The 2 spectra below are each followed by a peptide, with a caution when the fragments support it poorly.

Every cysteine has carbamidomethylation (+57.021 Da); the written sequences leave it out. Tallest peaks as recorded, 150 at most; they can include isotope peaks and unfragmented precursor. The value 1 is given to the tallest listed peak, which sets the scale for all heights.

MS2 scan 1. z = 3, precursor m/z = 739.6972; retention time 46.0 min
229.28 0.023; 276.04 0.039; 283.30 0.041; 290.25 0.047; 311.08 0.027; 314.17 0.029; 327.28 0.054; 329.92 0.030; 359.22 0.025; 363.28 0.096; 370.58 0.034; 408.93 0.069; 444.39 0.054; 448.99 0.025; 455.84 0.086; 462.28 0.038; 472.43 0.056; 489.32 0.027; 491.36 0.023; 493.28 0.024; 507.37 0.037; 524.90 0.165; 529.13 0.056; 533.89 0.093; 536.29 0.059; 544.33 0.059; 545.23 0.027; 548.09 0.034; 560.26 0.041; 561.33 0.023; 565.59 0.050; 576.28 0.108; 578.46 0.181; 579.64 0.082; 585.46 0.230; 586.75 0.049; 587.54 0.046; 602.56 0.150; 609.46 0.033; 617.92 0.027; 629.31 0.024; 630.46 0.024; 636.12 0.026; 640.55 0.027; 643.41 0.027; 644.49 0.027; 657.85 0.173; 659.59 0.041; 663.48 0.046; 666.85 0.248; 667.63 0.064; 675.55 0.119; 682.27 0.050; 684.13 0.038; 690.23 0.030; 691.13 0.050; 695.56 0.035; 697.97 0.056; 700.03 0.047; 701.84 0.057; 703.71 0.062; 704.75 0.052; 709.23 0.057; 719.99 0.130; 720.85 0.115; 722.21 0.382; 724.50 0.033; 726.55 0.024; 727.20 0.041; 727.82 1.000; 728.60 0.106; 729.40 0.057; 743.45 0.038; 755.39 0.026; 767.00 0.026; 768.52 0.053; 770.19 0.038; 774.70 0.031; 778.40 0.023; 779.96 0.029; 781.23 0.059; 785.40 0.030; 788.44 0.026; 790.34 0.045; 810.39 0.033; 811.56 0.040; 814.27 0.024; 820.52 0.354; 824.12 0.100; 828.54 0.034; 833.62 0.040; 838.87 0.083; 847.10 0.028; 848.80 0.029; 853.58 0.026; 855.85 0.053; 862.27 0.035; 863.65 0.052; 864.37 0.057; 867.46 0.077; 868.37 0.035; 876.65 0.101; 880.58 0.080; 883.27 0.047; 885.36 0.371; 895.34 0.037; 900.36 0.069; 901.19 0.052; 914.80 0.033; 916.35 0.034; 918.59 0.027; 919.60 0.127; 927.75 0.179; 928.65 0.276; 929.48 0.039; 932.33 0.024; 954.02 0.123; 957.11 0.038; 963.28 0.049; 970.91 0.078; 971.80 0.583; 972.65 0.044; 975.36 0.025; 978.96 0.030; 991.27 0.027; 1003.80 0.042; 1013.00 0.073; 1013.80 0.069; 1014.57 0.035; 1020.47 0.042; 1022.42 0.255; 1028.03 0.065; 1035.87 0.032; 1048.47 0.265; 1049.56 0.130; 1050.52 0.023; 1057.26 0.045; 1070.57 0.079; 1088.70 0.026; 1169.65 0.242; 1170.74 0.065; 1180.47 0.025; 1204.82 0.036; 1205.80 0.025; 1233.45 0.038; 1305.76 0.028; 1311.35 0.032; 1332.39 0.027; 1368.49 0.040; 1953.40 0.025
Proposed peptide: unassigned

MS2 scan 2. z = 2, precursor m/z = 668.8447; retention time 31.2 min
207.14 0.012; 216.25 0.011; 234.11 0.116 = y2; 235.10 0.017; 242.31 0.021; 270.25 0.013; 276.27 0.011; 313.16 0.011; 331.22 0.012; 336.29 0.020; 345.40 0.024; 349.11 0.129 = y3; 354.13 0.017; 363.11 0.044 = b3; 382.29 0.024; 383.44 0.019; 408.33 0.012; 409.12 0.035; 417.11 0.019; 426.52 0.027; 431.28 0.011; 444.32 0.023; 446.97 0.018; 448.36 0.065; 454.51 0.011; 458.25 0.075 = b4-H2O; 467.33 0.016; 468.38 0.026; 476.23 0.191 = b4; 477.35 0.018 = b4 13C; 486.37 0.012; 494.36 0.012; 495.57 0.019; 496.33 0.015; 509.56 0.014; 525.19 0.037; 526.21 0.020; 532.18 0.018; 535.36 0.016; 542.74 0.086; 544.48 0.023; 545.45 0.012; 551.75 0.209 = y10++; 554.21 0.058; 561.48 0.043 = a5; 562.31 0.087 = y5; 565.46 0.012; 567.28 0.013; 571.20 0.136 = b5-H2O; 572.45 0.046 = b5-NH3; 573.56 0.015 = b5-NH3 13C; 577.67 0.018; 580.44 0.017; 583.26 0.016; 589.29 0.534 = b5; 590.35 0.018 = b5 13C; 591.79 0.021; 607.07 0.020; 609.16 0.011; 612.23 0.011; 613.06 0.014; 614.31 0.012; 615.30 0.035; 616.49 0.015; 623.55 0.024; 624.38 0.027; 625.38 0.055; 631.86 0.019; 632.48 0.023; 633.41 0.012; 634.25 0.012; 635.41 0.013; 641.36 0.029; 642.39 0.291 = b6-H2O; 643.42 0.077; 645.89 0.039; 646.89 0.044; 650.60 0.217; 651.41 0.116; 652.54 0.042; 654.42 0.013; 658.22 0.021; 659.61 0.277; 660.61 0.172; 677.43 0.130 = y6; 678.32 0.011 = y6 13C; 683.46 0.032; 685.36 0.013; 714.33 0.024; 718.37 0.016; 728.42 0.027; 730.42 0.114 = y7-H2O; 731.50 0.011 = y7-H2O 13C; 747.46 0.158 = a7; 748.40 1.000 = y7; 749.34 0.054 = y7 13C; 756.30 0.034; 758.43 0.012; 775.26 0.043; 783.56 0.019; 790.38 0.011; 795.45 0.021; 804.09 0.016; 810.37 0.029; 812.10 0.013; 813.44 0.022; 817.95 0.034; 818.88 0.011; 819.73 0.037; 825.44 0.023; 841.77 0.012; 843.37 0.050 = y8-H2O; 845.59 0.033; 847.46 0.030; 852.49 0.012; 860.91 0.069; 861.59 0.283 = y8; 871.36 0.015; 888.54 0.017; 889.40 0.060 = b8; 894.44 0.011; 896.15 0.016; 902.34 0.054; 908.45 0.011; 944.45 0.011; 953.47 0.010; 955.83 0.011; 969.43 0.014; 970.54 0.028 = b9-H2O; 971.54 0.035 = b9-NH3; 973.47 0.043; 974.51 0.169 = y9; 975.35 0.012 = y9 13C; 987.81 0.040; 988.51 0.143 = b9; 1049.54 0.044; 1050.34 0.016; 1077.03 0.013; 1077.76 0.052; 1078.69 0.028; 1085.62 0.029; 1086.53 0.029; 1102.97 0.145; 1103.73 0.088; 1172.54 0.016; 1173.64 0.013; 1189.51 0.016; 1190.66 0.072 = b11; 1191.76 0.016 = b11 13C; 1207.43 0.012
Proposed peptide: SFQLLAN[+0.9840]NVDSK
Certainty: confident
Mods: deamidation on N7
Monoisotopic mass: 1335.6670 Da
Error: +5.8 ppm
Backbone bonds with an ion: 10 of 11
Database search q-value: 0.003

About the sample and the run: Sample conditions: organism: Schizosaccharomyces pombe; treatment: Dri1-Rhs1 complex pull-down. Enzyme: trypsin. These are CID spectra acquired on LTQ Orbitrap. Fragment masses are of low resolution, good to about 0.5 m/z.